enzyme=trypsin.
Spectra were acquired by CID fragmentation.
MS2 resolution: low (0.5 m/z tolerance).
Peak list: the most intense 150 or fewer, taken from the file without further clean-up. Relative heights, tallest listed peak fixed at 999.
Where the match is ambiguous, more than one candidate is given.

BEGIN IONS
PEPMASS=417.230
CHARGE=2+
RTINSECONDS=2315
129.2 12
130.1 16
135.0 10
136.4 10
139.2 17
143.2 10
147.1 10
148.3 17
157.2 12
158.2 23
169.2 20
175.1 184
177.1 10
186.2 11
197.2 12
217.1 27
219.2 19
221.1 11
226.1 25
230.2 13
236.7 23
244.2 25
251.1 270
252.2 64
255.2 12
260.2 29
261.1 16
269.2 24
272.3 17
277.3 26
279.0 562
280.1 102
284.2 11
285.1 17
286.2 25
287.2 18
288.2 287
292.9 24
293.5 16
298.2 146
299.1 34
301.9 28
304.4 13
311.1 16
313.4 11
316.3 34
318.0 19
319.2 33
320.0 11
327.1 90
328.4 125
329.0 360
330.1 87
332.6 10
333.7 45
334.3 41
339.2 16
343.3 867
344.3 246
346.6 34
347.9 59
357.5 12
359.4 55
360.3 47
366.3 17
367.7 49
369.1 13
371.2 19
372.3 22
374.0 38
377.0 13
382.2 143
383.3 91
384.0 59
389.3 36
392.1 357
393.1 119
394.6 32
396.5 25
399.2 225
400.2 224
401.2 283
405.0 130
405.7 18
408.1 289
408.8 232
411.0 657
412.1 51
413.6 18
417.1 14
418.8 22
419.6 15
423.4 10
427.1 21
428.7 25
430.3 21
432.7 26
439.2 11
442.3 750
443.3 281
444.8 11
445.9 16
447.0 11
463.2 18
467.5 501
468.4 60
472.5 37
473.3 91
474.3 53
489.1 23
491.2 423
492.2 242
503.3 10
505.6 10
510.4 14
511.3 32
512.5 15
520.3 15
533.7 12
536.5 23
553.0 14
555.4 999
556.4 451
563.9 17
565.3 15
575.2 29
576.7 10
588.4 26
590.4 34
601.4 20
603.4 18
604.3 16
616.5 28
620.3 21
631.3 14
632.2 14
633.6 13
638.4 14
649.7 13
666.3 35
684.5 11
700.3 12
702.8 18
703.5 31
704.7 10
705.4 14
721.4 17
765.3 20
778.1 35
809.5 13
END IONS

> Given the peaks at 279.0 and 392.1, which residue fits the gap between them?
The gap amounts to 113.1; the matching residue is leucine or isoleucine (L/I) at residue mass 113.1.

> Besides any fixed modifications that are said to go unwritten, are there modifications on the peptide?
No reportable modification.

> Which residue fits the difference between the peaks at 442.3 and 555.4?
The interval measures 113.1 and matches leucine or isoleucine (L/I), residue mass 113.1.

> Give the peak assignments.
175.1: y1 +R | 343.3: y3 +PA | 442.3: y4 +V | 555.4: y5 +L | 279.0: b2 +DY | 392.1: b3 +L | 491.2: b4 +V | 588.4: b5 +P | 473.3: b4-18 | 251.1: a2 | 408.1: precursor-18^2+ | 393.1: b3 isotope | 443.3: y4 isotope | 556.4: y5 isotope

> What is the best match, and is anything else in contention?
1. DYLVPAR [firm]